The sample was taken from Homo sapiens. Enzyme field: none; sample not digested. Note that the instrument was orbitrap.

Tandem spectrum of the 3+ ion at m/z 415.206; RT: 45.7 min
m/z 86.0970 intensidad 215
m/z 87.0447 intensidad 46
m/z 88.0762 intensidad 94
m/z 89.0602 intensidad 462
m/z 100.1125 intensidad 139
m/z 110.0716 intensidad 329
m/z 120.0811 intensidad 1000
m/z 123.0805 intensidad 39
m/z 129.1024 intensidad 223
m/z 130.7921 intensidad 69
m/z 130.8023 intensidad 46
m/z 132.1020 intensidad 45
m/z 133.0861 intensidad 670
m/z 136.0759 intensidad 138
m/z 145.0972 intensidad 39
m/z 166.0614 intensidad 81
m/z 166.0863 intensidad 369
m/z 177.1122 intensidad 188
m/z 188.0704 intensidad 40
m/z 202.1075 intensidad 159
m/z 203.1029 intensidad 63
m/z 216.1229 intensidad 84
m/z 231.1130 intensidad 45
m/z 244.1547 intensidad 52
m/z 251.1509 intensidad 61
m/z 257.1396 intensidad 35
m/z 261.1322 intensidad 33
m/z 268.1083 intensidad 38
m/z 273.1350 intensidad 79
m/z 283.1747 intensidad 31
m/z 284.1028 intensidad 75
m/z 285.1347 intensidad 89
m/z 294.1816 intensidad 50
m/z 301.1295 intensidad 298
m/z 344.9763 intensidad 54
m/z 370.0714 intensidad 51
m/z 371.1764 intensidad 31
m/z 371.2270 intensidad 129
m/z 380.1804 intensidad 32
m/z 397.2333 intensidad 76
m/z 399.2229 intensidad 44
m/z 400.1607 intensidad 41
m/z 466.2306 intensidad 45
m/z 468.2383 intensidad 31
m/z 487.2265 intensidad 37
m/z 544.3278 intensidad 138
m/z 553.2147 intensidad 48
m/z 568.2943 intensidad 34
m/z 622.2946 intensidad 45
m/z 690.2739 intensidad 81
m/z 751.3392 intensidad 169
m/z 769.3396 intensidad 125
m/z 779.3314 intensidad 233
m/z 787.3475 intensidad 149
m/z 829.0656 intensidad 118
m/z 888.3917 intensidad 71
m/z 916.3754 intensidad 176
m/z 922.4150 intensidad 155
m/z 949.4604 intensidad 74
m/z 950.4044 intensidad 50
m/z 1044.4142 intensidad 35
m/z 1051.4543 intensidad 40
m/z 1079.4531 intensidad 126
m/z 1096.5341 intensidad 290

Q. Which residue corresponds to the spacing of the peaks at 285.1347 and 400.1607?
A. The interval measures 115.0260 and matches aspartate (D), residue mass 115.0269.

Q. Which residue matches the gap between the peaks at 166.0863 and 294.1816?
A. Measured gap 128.0953 versus residue mass 128.0950: a match to lysine (K).

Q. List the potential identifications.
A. FHDYHHLKF - 0.99

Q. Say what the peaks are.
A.
- y1+, 166.0863
- y2+, 294.1816
- y4+, 544.3278
- y8+, 1096.5341
- b2+, 285.1347
- b3+, 400.1607
- a2+, 257.1396
- int(HDYH), 553.2147
- immonium L/I, 86.0970
- immonium H, 110.0716
- immonium F, 120.0811
- immonium Y, 136.0759

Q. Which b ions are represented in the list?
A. b2 and b3.

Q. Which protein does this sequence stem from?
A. Fatty acid hydroxylase domain-containing protein 2 (FAXDC2, Q96IV6), residues 275 to 283.